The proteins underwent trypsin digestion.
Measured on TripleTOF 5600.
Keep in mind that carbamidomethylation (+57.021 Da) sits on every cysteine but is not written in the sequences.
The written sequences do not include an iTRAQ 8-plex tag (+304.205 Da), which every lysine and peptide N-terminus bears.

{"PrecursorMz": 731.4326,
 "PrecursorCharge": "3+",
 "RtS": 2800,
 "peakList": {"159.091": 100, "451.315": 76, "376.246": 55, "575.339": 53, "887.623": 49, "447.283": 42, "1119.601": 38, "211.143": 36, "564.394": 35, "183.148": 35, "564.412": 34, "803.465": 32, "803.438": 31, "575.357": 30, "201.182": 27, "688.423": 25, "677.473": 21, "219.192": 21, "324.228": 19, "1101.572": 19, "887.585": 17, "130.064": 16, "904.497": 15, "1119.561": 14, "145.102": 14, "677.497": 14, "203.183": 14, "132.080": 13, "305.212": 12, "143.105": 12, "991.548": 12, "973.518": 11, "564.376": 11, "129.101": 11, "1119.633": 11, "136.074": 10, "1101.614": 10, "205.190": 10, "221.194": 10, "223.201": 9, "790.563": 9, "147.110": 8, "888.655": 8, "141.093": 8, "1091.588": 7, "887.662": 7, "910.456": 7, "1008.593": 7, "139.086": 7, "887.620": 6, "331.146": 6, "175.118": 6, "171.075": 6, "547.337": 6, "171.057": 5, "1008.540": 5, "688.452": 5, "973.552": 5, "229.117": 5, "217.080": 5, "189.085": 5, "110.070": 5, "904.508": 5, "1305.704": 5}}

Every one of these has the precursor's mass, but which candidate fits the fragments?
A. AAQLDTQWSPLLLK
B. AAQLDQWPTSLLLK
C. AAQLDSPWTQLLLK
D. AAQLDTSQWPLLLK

Option: D; peptide: AAQLDTSQWPLLLK. Count the b and y ions that match: 11 for A, 9 for B, 9 for C and 13 for D.

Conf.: 99%
Marked peaks:
  159.09 imm W
  451.32 y1
  376.25 b1
  575.34 b3
  887.62 y5
  447.28 b2
  1119.60 b8
  211.14 internal PL
  564.39 y2
  183.15 internal PL-CO
  803.47 b5
  688.42 b4
  324.23 internal PLL
  1101.57 b8-H2O
  677.50 y3
  305.21 tag ion
  991.55 b7
  973.52 b7-H2O
  790.56 y4
  1091.59 a8
  171.08 internal TS-H2O
  547.34 a3
  229.12 internal LD
  217.08 internal DT
  189.09 internal TS
  904.51 b6